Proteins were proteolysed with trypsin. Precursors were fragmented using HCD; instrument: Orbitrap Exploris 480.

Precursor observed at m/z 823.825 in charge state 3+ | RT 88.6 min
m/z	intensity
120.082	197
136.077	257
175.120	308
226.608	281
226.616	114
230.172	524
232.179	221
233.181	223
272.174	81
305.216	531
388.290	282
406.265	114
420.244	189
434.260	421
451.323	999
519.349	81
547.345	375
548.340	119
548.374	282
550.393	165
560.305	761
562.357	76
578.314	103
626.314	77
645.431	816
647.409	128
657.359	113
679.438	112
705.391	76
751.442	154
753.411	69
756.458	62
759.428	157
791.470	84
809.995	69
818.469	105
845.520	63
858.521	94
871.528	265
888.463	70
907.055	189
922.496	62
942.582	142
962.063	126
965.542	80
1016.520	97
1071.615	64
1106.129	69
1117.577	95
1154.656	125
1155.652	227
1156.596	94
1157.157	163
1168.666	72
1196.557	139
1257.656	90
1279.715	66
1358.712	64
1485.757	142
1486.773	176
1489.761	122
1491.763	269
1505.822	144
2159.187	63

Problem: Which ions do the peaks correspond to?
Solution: 305.216 -> whole tag; 406.265 -> a1; 434.260 -> b1; 451.323 -> y1; 519.349 -> a2; 547.345 -> b2; 550.393 -> y2; 679.438 -> y3; 759.428 -> b4; 888.463 -> b5; 962.063 -> y11^2; 1117.577 -> b7; 1358.712 -> b9

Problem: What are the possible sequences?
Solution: [+304.2071]-ELPDEQTLQK[+304.2071]EVK[+304.2071] (confidence 99%)

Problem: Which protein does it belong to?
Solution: Arf-GAP with Rho-GAP domain, ANK repeat and PH domain-containing protein 2 (Arap2, Q8BZ05), residues 1691 to 1703.

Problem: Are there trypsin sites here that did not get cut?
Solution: Yes, 1: after K10.

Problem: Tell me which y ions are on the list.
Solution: y1, y2, y3 and y11.